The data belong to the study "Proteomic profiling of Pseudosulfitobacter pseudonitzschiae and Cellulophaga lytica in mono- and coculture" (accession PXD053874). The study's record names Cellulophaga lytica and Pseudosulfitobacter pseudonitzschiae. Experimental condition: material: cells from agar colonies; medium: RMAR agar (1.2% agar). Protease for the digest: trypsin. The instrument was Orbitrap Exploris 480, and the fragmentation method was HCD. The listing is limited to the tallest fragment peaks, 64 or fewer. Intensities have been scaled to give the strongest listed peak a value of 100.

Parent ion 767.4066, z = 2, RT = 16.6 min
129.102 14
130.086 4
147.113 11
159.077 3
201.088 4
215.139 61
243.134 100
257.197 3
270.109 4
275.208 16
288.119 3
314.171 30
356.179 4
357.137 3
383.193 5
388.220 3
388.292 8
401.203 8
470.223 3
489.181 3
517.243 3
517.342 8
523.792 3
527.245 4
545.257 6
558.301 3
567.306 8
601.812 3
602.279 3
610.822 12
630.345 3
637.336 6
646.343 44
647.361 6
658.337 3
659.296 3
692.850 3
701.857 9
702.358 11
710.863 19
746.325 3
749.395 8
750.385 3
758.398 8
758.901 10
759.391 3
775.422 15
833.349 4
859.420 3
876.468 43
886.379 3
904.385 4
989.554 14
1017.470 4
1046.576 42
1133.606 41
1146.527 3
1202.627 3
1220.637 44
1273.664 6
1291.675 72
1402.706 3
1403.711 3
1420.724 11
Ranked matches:
  IEASSGLTEEEIKK | very strong, 99%
PTMs: none
Bond coverage: 12 of 13
From protein: Chaperone protein DnaK (dnaK, F0RAD4)
Protein's organism: Cellulophaga lytica
Observed mass: 1532.799 Da
What each peak is:
129.102: y1-H2O
130.086: y1-NH3
147.113: y1
159.077: int(AS)
201.088: int(EA)
215.139: a2
243.134: b2
257.197: y2-H2O
270.109: int(EAS-H2O)
275.208: y2
288.119: int(EAS)
314.171: b3
383.193: b4-H2O
388.292: y3
401.203: b4
470.223: b5-H2O
489.181: int(TEEE)
523.792: y9++
527.245: b6-H2O
545.257: b6
558.301: y10-H2O++
567.306: y10++
601.812: y11-H2O++
610.822: y11++
630.345: a7
637.336: y12-H2O++
646.343: y12++
658.337: b7
701.857: y13-H2O++
702.358: y13-H2O++ isotope
710.863: y13++
758.398: precursor-H2O++
758.901: precursor-H2O++ isotope
759.391: b8
775.422: y6
876.468: y7
989.554: y8
1017.470: b10
1046.576: y9
1133.606: y10
1146.527: b11
1202.627: y11-H2O
1220.637: y11
1273.664: y12-H2O
1291.675: y12
1402.706: y13-H2O
1403.711: y13-H2O isotope
1420.724: y13